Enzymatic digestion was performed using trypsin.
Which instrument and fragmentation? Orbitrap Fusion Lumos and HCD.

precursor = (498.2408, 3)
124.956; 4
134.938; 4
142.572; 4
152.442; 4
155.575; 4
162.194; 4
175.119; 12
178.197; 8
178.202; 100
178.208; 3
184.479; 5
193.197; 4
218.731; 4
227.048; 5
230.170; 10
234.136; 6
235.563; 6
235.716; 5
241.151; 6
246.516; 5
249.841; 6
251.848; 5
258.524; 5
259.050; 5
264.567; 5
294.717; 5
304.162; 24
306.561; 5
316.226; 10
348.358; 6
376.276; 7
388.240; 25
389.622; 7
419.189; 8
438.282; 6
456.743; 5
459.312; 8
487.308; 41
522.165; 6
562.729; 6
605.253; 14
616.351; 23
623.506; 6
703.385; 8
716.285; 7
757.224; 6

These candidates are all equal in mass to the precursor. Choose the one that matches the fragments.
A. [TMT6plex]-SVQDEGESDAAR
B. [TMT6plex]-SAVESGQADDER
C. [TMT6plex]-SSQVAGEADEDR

Answer: B

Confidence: 99%
Peaks accounted for: 175.119 (y1), 230.170 (intact tag), 304.162 (y2), 388.240 (b2), 419.189 (y3), 459.312 (a3), 487.308 (b3), 605.253 (y5), 616.351 (b4), 703.385 (b5), 716.285 (y6-NH3)